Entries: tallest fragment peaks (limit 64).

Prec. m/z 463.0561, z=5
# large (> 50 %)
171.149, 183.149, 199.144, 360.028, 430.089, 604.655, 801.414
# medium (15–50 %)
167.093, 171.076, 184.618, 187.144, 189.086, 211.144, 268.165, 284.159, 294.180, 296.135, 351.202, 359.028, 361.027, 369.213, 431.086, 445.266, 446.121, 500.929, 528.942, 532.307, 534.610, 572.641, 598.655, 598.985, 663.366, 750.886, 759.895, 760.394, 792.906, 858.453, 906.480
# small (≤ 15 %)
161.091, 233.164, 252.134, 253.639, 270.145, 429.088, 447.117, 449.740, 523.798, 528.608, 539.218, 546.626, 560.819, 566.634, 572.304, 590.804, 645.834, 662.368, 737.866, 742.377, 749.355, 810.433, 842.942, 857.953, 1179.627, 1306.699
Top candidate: VVSTLPITH(cam)QDWLRGKEFK
Reliability: long shot
Other candidates: VVSTLPITHQD(cam)WLRGKEFK - long shot
Precursor neutral mass: 2310.244 Da
Peaks accounted for (first sequence): y2 at 294.180, y8 2+ at 532.307, y10 at 1306.699, y11 2+ at 750.886, y11 3+ at 500.929, y12 2+ at 801.414, y12 3+ at 534.610, y13 2+ at 857.953, y13 3+ at 572.304, y14 2+ at 906.480, y14 3+ at 604.655, b2 at 199.144, y11-NH3 2+ at 742.377, y12-NH3 2+ at 792.906, b3-H2O at 268.165, b4-H2O at 369.213, a2 at 171.149, TH(cam)QD internal at 539.218, PITH(cam)QD internal at 749.355, y13 3+ 13C at 572.641, y13 2+ 13C at 858.453

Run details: The biological material was derived from Mus musculus. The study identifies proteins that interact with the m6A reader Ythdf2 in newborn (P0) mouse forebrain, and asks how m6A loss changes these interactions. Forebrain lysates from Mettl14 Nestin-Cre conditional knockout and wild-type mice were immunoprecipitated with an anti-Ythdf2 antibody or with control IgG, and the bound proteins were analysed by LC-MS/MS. Forebrain lysate co-immunoprecipitated with Ythdf2 antibody or IgG on Protein A/G Dynabeads; SDS-PAGE, in-gel reduction, alkylation and trypsin/Lys-C digestion; C18 cleanup; nanoLC (PepMap C18, 50 cm) on a Q Exactive Plus. Conditions of this sample: strain: C57BL/6; material: forebrain; time: postnatal day 0; genotype: wild type; treatment: Ythdf2 antibody pull-down; extract: co-immunoprecipitation, in-gel digest. The protease used was trypsin. How were the spectra acquired? On Q Exactive Plus, using HCD.